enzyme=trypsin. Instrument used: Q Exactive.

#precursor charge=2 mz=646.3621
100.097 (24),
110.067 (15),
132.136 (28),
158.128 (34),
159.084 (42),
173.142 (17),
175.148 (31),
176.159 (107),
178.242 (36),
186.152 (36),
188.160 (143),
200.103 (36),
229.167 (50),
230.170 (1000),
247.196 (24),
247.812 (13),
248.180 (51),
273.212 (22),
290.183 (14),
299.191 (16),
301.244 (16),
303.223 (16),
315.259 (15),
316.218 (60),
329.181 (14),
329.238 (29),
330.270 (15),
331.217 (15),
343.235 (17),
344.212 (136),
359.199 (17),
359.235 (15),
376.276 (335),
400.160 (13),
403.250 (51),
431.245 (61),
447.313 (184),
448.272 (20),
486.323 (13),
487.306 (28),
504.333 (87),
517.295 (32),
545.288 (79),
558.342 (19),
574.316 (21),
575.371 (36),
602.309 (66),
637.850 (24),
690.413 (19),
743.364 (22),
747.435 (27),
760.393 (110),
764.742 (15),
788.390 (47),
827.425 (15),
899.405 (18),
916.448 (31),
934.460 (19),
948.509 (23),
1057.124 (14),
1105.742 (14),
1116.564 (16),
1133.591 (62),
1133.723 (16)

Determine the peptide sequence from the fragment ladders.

Given a precursor m/z of 646.3621 and a charge of 2+, the neutral mass equals 1290.710 Da.

The y series is read from the C-terminus and starts from water plus a proton (19.018):
y1 376.276: +357.258 = K(+229.16)
y2 504.333: +128.057 = Q
y3 690.413: +186.080 = W
y4 747.435: +57.022 = G
y6 948.509: +201.074 = a gap consistent with N + S
Step from the last y ion to MH+: 343.21 = N with the terminal +229.16

b series, read from the N-terminus, beginning at a proton (1.007):
b1 344.212: +343.205 = N with the terminal +229.16
b2 431.245: +87.033 = S
b3 545.288: +114.043 = N
b4 602.309: +57.021 = G
b5 788.390: +186.081 = W
b6 916.448: +128.058 = Q
MH+ less water exceeds the last b ion by 357.26, corresponding to K(+229.16)

For the matched peptide, [TMT6plex]-NSNGWQK[TMT6plex], the calculated mass is 1290.709 Da.

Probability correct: 99%
Fragment annotation: 376.276 y1, 504.333 y2, 690.413 y3, 747.435 y4, 948.509 y6, 344.212 b1, 431.245 b2, 545.288 b3, 602.309 b4, 788.390 b5, 916.448 b6, 486.323 y2-H2O, 487.306 y2-NH3, 316.218 a1, 403.250 a2, 517.295 a3, 574.316 a4, 760.393 a5, 637.850 precursor-NH3^2, 230.170 cleaved tag